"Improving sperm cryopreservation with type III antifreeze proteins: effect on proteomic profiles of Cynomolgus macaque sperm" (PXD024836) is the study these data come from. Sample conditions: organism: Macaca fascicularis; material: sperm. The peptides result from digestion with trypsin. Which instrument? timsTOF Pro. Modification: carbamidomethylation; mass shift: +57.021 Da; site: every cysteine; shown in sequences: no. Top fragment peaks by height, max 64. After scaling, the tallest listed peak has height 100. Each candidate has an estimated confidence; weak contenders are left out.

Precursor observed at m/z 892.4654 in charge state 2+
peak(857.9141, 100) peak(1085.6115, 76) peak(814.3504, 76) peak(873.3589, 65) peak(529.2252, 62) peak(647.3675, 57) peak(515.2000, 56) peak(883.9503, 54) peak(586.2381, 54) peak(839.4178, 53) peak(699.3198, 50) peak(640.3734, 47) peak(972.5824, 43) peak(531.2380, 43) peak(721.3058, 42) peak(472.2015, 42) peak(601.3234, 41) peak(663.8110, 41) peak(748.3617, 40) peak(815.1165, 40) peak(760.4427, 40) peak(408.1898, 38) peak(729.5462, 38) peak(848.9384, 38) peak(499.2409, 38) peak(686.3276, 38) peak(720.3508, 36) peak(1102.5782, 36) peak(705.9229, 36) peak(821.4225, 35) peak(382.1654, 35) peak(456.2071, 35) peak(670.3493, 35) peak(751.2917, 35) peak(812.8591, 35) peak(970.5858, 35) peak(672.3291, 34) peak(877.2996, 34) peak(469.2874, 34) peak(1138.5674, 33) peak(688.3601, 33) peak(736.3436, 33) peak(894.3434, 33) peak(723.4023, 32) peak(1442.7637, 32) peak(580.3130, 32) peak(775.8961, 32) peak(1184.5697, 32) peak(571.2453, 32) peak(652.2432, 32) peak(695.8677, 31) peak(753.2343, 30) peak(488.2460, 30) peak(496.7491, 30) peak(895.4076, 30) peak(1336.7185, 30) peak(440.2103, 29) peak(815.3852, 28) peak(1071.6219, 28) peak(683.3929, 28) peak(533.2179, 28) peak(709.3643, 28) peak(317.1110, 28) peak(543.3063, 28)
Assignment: AAAEADGIDPLINVLSSK
ID confidence: 85%
Chemical formula: C77H130N20O28
Calculated mass: 1782.9363 Da
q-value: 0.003
Peptide ends: one end was not made by the enzyme
Fragment matches: y6 (647.3675); y7 (760.4427); y9 (970.5858); y10 (1085.6115); y10²⁺ (543.3063); y16²⁺ (821.4225); b6 (529.2252); b7 (586.2381); b8 (699.3198); b9 (814.3504); parent-NH3²⁺ (883.9503)